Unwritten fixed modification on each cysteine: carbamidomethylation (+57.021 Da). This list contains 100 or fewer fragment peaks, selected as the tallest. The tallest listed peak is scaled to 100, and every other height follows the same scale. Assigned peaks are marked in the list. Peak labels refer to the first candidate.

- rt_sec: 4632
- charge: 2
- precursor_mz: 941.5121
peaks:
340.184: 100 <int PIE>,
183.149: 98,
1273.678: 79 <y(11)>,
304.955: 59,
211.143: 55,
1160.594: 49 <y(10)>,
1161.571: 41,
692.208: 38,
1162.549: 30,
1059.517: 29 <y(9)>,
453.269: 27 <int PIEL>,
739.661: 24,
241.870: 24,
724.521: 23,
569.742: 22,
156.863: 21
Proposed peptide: GVPIELLTDDIEELVAR
Match probability: 0.60
Observed mass: 1881.010 Da

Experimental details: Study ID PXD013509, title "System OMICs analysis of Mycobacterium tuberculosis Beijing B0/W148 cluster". Origin (species): Mycobacterium tuberculosis. Experimental condition: material: cells; medium: Middlebrook 7H9 with OADC; extract: whole-cell lysate, in-gel trypsin digest. Proteins were proteolysed with trypsin. Tandem mass spectra were obtained on Q Exactive.